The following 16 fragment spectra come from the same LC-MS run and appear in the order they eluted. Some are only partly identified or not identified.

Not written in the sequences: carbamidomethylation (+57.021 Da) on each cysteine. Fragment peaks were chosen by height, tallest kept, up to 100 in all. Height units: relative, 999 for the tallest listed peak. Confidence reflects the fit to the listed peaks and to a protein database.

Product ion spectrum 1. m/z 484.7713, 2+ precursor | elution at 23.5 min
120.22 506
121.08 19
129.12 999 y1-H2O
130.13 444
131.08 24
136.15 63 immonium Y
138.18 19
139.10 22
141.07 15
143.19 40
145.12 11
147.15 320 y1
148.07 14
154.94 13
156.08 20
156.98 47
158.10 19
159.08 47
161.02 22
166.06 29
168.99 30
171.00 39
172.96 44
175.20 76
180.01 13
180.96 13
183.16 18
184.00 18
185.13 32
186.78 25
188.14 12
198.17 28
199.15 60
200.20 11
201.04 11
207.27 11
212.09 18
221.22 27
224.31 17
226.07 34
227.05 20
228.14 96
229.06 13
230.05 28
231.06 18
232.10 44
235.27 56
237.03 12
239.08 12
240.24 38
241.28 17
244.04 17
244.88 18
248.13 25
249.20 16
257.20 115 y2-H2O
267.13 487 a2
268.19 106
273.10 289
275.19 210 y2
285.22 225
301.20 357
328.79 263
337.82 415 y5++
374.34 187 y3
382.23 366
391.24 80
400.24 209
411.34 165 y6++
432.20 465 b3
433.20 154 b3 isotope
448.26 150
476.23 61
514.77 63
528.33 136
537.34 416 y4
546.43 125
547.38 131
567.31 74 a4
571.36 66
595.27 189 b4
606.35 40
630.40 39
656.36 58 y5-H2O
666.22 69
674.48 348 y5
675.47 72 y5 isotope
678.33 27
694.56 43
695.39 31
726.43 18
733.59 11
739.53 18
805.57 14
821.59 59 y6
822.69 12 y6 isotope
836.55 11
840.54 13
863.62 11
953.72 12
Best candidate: FFHYVKK, 99%

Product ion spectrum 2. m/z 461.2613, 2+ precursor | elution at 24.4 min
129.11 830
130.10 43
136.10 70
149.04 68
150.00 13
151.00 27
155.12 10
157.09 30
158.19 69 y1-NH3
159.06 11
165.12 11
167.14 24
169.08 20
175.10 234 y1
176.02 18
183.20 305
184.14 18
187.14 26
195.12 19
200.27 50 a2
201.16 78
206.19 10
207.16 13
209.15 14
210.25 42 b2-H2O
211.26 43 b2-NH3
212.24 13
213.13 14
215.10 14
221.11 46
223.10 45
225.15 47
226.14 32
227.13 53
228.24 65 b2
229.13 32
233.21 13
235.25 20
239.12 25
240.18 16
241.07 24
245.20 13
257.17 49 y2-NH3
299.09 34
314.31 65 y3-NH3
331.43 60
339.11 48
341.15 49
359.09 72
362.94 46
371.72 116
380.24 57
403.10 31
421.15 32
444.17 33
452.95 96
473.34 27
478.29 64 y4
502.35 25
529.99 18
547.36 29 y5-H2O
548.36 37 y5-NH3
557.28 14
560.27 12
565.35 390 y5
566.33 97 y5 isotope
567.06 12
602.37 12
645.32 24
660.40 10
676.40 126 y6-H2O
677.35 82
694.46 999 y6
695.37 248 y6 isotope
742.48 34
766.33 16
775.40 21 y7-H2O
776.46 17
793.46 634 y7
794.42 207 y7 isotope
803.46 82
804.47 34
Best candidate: KVESFGVR, 99%

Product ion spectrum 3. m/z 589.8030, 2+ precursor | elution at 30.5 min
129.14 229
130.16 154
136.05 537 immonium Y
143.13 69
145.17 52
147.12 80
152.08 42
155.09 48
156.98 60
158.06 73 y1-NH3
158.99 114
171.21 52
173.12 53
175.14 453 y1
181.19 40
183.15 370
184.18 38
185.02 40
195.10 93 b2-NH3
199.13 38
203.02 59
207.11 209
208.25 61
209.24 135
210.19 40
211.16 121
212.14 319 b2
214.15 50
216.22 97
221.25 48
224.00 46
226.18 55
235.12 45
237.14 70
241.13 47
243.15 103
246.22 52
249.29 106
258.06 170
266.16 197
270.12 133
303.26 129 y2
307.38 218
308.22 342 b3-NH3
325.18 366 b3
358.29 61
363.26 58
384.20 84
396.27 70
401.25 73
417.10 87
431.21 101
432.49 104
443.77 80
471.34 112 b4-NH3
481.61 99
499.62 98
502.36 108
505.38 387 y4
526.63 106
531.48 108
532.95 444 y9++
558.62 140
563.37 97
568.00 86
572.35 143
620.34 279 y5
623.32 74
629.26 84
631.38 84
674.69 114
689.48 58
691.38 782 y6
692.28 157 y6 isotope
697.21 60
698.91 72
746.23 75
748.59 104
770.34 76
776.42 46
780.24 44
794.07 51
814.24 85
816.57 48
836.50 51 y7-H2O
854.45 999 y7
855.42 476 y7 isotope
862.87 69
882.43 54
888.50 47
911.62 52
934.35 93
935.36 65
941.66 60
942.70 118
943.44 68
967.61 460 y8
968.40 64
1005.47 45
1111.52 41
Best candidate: NPLYADAMKR, 99%

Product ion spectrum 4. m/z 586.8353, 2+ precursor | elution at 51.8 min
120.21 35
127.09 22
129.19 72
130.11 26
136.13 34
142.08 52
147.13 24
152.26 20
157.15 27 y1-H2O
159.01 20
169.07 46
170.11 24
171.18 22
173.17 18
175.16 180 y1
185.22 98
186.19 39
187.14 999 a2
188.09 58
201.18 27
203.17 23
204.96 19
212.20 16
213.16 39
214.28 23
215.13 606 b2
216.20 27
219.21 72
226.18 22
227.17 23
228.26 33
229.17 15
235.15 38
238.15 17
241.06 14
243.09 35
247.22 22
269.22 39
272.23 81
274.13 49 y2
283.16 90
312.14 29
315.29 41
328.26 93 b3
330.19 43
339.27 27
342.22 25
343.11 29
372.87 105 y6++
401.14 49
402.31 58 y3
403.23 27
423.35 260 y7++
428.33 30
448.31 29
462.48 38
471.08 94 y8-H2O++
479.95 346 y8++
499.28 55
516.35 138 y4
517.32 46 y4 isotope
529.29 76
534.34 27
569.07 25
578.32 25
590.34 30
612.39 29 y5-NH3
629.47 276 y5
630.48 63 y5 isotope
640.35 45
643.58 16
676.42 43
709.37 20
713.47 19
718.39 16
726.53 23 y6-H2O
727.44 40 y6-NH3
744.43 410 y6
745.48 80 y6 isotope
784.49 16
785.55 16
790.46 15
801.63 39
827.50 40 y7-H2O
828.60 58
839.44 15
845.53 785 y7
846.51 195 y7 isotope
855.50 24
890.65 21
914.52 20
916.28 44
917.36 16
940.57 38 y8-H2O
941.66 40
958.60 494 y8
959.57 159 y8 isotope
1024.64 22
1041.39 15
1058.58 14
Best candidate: DVLTDLNKVR, 99%

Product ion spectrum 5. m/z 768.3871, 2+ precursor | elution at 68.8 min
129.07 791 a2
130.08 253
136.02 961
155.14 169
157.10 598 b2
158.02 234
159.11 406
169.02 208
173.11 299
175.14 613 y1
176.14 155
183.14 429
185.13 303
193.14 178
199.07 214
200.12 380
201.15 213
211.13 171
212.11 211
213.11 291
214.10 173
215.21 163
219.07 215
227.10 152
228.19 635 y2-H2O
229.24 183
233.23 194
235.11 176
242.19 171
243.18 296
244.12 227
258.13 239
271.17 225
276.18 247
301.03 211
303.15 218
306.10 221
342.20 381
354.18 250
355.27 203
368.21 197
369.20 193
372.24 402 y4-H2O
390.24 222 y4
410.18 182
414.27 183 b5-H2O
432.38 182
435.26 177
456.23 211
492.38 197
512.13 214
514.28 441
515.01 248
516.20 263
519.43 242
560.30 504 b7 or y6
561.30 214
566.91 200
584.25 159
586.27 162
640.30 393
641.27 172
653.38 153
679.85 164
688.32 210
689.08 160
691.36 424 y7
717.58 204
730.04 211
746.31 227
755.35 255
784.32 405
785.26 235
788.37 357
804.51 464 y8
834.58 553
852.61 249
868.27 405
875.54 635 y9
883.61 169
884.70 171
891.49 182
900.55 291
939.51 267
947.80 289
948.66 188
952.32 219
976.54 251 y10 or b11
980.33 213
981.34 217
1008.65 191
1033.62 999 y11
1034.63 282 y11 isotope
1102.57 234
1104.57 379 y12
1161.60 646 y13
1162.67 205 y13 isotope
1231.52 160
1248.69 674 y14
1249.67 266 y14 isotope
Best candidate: GVMSGAGTALMGIGSAR, 99%

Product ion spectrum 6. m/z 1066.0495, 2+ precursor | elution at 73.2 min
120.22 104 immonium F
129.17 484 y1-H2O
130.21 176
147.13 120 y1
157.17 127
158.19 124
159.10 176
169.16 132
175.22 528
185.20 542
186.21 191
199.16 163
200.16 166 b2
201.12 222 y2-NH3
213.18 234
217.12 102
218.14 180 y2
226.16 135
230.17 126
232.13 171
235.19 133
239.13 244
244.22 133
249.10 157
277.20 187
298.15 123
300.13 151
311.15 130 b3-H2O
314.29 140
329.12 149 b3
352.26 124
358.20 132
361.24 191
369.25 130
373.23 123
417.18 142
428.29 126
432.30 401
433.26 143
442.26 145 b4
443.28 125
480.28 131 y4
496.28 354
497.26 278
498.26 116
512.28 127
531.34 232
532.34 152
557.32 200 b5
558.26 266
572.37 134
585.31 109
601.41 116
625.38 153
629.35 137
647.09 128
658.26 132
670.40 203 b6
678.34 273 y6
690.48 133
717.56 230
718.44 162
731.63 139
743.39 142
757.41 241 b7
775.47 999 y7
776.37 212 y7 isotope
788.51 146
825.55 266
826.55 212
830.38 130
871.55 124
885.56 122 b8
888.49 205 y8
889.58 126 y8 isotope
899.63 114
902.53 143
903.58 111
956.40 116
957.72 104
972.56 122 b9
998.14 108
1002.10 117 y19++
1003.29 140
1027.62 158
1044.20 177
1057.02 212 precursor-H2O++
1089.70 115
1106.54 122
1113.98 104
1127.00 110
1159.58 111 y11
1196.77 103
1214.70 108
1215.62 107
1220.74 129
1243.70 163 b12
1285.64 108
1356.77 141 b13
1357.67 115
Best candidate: KAELDLSQSGVDLPPTFDAK, 99%

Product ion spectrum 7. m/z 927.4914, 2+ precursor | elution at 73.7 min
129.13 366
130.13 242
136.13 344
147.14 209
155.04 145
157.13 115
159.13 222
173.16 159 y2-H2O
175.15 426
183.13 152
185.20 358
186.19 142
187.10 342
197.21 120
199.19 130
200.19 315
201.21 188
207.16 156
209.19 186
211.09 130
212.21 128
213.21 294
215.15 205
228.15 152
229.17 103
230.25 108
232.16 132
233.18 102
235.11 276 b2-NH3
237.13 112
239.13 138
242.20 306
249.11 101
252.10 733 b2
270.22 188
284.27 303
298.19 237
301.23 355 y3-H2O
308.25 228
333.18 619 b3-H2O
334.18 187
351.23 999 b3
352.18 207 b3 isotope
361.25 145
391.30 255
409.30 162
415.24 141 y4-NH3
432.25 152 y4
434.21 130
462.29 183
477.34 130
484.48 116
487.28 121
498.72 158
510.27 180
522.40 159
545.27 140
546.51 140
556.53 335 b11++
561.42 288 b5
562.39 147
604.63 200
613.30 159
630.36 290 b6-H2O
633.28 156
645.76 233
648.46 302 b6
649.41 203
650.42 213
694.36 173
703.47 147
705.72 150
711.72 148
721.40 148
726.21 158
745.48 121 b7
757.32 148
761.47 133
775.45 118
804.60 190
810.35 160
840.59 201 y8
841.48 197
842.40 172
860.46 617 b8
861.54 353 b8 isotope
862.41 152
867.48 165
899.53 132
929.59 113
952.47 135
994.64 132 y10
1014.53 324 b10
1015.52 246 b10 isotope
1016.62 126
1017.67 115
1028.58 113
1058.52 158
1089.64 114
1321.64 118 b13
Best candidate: HNVPLSPDPGPPLTLQAT, 99%

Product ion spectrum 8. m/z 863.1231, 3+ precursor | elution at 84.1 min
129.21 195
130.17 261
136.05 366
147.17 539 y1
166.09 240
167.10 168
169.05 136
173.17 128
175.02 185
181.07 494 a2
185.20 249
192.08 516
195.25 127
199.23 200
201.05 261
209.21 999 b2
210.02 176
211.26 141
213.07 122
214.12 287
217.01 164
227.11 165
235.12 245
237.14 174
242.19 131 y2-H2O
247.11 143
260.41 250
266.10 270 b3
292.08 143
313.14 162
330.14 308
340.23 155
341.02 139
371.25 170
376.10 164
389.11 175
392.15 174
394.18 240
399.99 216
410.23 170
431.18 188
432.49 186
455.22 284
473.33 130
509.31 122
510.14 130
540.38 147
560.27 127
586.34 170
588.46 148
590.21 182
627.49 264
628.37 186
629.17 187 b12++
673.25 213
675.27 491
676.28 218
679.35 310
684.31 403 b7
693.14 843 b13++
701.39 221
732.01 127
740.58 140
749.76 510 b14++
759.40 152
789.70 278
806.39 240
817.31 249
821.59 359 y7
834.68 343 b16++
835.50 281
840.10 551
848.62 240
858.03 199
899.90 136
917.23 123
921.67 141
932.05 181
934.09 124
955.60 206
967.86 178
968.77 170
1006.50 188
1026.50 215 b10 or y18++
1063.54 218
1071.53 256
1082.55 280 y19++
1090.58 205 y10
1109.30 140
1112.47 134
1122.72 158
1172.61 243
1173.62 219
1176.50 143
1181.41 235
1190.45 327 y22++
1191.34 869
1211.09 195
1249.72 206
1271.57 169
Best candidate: AHGSALFERGETQILGVTTLDMIK, 99%

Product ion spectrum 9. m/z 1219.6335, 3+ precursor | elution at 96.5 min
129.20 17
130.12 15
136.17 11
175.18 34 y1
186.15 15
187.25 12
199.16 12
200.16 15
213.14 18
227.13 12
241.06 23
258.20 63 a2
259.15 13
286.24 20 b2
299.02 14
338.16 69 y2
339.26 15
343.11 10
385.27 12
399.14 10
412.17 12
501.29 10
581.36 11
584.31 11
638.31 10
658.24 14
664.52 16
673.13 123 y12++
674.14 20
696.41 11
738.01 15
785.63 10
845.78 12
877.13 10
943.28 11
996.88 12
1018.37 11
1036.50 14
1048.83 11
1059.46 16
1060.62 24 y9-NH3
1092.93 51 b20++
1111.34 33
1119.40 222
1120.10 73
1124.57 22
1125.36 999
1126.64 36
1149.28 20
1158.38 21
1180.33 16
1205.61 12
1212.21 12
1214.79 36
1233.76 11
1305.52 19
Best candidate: WVPPAGGEESLYLRPFVIATEPGLGVRPSNEYR, 90%

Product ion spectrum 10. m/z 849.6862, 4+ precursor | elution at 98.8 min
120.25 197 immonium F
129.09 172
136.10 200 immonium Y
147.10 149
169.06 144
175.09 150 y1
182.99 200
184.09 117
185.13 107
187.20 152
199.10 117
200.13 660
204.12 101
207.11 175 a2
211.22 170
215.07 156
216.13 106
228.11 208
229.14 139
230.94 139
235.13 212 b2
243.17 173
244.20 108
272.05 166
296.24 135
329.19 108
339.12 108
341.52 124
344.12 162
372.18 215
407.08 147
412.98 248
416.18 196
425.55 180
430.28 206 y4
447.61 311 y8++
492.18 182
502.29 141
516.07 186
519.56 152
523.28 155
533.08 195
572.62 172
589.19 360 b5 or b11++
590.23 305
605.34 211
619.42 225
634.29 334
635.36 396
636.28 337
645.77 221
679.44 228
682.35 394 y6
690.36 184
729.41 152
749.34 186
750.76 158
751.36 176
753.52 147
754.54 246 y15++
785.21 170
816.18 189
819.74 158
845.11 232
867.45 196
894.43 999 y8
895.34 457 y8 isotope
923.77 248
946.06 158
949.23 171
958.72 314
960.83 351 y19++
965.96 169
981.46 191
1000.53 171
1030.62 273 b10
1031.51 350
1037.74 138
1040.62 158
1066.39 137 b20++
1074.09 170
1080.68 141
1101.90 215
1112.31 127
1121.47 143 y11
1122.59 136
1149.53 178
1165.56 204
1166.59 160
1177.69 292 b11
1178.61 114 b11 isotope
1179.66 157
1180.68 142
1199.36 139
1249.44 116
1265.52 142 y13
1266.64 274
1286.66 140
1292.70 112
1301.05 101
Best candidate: YAVVRPASGEFLADGIIEEIGSGAVPDHDAALR, 98%

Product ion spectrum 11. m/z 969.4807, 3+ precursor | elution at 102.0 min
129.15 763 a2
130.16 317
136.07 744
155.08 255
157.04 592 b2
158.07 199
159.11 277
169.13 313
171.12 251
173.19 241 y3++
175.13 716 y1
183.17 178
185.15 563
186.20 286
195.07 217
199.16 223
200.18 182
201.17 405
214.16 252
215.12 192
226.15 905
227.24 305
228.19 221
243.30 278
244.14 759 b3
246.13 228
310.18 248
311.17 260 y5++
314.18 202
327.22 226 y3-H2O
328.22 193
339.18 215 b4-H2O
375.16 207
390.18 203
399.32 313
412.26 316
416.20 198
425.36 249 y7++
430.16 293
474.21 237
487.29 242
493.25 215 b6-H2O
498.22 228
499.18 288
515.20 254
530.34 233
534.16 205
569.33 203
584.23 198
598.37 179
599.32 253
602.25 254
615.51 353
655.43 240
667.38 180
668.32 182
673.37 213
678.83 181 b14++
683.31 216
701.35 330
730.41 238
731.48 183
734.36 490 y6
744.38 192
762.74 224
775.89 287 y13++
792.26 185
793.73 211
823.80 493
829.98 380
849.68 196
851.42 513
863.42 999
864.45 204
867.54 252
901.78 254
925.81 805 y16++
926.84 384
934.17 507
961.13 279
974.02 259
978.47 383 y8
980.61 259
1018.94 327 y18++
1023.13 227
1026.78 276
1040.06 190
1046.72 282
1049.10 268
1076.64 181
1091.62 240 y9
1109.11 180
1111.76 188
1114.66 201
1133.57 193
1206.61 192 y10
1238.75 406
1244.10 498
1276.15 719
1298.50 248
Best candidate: GVSLPGM[+15.9949]NVSVPAMSEKDIEDLEFAVR, 75%; GVSLPGMNVSVPAM[+15.9949]SEKDIEDLEFAVR, 20%
These differ only in where the modification sits.

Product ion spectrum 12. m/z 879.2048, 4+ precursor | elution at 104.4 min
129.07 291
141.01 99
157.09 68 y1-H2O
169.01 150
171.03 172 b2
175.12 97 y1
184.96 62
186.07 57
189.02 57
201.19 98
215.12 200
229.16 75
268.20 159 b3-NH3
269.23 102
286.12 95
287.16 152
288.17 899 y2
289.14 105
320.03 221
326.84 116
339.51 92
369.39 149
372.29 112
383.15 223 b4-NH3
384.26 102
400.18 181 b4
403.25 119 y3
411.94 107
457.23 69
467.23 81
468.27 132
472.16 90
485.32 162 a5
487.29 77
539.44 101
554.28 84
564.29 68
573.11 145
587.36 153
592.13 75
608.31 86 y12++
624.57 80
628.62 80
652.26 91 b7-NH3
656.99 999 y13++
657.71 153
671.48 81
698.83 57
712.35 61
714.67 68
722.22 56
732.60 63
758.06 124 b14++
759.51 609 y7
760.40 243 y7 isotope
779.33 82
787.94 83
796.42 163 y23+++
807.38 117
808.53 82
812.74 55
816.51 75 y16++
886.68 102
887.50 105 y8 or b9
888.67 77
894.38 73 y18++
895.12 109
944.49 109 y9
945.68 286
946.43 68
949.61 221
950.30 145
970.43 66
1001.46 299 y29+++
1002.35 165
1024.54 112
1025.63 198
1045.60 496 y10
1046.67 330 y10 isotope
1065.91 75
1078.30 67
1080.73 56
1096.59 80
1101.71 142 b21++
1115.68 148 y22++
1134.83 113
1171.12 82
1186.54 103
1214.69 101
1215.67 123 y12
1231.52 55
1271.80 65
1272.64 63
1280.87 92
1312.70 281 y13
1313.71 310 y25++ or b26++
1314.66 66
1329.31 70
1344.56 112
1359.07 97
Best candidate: IGNDLGVAFQLRDDVLGVFGDPAVTGKPSGDDLR, 99%

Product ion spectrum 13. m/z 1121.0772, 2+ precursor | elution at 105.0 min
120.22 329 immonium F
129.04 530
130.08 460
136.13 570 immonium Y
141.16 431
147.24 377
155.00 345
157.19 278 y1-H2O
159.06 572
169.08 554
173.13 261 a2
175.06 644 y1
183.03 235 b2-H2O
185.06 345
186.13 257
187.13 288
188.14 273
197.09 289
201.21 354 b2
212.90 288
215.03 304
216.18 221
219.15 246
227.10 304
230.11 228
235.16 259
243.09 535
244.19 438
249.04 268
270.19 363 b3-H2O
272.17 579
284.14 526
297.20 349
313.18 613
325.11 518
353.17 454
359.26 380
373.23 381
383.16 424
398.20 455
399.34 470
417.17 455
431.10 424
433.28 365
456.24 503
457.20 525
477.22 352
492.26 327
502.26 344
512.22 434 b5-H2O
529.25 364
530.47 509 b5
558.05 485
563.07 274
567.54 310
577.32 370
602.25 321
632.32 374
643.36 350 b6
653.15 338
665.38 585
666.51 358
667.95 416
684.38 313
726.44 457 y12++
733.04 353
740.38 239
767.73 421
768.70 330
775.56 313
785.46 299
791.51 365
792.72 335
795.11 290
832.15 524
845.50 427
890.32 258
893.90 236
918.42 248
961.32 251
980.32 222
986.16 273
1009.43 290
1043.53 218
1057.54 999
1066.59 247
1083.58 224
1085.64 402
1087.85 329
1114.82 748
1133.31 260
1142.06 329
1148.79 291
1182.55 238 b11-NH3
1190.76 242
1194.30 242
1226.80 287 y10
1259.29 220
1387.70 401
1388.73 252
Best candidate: LSSLELFPQSPLM[+15.9949]TLETYR, 90%

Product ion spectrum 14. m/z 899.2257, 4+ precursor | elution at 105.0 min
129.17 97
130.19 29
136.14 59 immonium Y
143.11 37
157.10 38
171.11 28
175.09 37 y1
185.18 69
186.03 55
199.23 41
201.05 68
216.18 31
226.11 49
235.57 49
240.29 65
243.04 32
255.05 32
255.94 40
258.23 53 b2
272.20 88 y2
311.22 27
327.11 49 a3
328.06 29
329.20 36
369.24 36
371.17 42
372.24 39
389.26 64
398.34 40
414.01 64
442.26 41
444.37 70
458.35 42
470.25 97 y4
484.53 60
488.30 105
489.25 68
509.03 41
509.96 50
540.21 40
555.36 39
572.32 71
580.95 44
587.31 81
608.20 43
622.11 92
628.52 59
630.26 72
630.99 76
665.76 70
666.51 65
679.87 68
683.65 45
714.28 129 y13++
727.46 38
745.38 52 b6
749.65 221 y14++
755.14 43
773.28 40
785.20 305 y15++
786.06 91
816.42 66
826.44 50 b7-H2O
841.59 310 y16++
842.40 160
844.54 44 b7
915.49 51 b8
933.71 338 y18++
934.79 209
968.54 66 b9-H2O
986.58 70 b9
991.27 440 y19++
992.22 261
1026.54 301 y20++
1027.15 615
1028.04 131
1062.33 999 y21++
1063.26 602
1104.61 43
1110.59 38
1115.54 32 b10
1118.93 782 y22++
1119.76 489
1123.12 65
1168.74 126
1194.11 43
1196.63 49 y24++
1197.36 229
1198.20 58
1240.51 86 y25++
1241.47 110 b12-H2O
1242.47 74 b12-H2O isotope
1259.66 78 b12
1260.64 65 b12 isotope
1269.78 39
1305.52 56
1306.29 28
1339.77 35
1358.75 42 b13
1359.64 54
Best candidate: EKPQYVVAAESGVIAADALIAAAERGDSEVLPTPR, 99%

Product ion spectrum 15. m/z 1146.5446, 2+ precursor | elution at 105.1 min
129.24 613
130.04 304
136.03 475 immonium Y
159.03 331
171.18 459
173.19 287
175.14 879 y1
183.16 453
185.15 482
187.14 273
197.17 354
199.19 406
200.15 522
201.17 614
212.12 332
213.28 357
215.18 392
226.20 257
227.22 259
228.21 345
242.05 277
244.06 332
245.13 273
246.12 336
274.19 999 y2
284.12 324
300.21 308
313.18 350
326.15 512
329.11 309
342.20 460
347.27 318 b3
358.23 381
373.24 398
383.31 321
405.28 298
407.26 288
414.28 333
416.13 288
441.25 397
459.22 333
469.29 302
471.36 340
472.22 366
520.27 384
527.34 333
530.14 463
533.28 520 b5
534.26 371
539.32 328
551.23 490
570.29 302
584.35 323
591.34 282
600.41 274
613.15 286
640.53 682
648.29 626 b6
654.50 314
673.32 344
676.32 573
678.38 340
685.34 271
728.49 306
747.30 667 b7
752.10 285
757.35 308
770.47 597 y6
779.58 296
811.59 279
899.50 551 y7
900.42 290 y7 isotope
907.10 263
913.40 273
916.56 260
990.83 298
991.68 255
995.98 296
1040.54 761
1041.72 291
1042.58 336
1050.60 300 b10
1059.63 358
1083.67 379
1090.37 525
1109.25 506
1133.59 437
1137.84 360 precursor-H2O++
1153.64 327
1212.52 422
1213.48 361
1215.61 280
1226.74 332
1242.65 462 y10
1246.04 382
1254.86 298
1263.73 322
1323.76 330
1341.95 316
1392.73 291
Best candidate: KFAGEDVGFVDEVEAYFDVR, 99%

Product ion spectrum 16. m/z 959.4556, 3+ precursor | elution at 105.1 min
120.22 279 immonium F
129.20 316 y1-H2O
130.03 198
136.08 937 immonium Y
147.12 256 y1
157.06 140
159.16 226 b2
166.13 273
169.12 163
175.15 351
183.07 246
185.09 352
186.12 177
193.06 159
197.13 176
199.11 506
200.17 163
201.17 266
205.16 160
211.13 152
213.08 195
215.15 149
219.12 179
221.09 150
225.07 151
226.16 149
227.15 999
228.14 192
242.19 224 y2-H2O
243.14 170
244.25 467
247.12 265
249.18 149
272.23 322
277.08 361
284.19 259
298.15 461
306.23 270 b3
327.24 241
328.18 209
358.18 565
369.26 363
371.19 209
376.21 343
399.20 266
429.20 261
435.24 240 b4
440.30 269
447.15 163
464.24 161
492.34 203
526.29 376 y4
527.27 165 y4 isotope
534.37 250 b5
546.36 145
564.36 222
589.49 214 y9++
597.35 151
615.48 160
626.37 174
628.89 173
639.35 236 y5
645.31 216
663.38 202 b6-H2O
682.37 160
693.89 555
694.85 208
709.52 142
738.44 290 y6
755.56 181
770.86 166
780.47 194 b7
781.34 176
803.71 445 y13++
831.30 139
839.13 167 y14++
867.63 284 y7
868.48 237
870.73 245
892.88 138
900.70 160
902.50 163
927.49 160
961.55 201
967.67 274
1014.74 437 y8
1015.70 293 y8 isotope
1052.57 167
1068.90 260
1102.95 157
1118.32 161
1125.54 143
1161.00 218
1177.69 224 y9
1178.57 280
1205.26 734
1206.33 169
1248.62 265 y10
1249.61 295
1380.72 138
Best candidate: TGFEVM[+15.9949]VEAGYAPEMAYFEVLHELK, 98%

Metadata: The sample material stems from Mycolicibacterium smegmatis. The sample: material: whole cells; medium: Middlebrook 7H9; time: mid-exponential phase (OD600 0.8); genotype: wild type. Digested with trypsin. Data acquired on Orbitrap Fusion. Fragments were measured at unit resolution, so match them within 0.5 m/z.